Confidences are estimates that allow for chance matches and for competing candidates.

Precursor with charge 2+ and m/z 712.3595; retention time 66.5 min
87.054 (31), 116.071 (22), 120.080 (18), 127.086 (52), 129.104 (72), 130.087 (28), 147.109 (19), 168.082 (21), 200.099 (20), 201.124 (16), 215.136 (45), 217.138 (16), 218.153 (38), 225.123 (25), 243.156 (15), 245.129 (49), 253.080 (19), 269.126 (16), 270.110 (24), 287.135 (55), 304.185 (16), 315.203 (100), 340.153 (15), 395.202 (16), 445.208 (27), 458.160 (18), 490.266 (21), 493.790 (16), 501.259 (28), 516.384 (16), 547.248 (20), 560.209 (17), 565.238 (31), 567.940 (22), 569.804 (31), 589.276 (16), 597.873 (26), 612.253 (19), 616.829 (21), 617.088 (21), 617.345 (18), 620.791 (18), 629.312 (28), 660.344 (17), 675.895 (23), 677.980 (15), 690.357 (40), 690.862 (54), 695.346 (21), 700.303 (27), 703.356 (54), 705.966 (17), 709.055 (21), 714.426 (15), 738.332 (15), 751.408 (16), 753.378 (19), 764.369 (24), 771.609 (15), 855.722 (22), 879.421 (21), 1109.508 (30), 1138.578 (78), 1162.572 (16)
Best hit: ELDSDIHLADPAK
Est. probability: 98%
Mods: none; Elemental formula: C61H98N16O23; Calculated mass: 1422.6991 Da; Precursor mass error: +3.8 ppm; Matched intensity: 29%; Bonds covered: 6 of 12; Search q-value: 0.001; Source protein: ABC transporter substrate-binding protein (HFX_1687, I3R583); Protein's organism: Haloferax mediterranei; Neutral mass: 1422.704 Da; Order not shown by the fragments: E1-S4, H7-L8, A9-D10, A12-K13
Peak identities:
87.054 31 unassigned
116.071 22 unassigned
120.080 18 unassigned
127.086 52 unassigned
129.104 72 y1-H2O
130.087 28 y1-NH3
147.109 19 unassigned
168.082 21 unassigned
200.099 20 unassigned
201.124 16 y2-NH3
215.136 45 a2
217.138 16 unassigned
218.153 38 y2
225.123 25 b2-H2O
243.156 15 unassigned
245.129 49 unassigned
253.080 19 unassigned
269.126 16 unassigned
270.110 24 unassigned
287.135 55 unassigned
304.185 16 unassigned
315.203 100 y3
340.153 15 b3-H2O
395.202 16 unassigned
445.208 27 unassigned
458.160 18 unassigned
490.266 21 y9²⁺
493.790 16 unassigned
501.259 28 y5
516.384 16 unassigned
547.248 20 unassigned
560.209 17 b5
565.238 31 unassigned
567.940 22 unassigned
569.804 31 unassigned
589.276 16 unassigned
597.873 26 unassigned
612.253 19 unassigned
616.829 21 unassigned
617.088 21 unassigned
617.345 18 unassigned
620.791 18 unassigned
629.312 28 unassigned
660.344 17 unassigned
675.895 23 unassigned
677.980 15 unassigned
690.357 40 unassigned
690.862 54 unassigned
695.346 21 unassigned
700.303 27 unassigned
703.356 54 precursor-H2O²⁺
705.966 17 unassigned
709.055 21 unassigned
714.426 15 unassigned
738.332 15 unassigned
751.408 16 y7
753.378 19 unassigned
764.369 24 unassigned
771.609 15 unassigned
855.722 22 unassigned
879.421 21 unassigned
1109.508 30 b10
1138.578 78 unassigned
1162.572 16 unassigned

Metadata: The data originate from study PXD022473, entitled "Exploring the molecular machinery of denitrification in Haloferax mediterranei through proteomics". The sample was taken from Haloferax mediterranei ATCC 33500. Experimental condition: strain: R-4 (ATCC 33500); material: membrane fraction (detergent micelles); genotype: wild type; treatment: anaerobic with 50 mM nitrate (denitrifying); time: 6 days anaerobic incubation; medium: 20% salt water with 0.5% yeast extract; extract: Triton X-100 solubilised membrane proteins; method: reversed-phase peptide LC, positive ESI QTOF, Auto MS/MS. Proteolysis: trypsin. Fragmentation by CID.